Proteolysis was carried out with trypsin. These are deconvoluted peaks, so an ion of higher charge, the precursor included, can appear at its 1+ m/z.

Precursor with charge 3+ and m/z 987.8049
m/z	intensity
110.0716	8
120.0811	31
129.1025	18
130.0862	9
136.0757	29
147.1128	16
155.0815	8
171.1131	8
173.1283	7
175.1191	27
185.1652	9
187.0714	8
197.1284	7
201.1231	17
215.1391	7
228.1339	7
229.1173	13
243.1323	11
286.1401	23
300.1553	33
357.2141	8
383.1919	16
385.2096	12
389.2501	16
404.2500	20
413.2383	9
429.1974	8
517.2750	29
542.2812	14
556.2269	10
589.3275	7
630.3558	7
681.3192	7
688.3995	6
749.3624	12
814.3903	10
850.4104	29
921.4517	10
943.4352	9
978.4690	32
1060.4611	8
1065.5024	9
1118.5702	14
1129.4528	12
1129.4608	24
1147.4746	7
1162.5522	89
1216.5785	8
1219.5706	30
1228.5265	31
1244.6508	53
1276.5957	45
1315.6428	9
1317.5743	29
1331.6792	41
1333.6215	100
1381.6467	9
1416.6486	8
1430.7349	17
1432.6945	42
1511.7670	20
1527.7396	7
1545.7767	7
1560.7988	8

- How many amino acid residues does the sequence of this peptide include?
  Its length is 30 residues.

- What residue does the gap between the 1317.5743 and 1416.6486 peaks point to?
  Observed 99.0743, residue mass 99.0684, matched to valine (V).

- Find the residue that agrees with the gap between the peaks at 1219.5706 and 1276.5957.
  Observed difference: 57.0251. Matching residue: glycine (G). Residue mass: 57.0215.

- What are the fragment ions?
  int GP = 155.08, int IG = 171.11, y_1+ = 175.12, int TL-H2O = 197.13, a_2+ = 201.12, int TL = 215.14, int GVA = 228.13, b_2+ = 229.12, b_3+ = 286.14, a_4+ = 357.21, b_4+ = 385.21, y_3+ = 389.25, y_5+ = 589.33, b_7-NH3+ = 681.32, y_6+ = 749.36, y_7+ = 850.41, y_8+ = 921.45, y_9+ = 978.47, y_10+ = 1065.50, b_11-H2O+ = 1129.46, b_11+ = 1147.47, y_11+ = 1162.55, y_12+ = 1219.57, b_12-H2O+ = 1228.53, y_13+ = 1276.60, b_13+ = 1317.57, y_14+ = 1333.62, b_14+ = 1416.65, y_15+ = 1432.69, y_16+ = 1545.78

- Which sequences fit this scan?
  DIGVANQC(+57.02)DSSVAVIVGGGPSGATC(+57.02)AETLR
Estimated confidence: very high
Runners-up: -

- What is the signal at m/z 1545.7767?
  It is y_16+ at m/z 1545.7767: the last 16 residues (IVGGGPSGATCAETLR), charge 1+.

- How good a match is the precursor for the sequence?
  Error -1.3 ppm vs. calculated m/z 987.8062.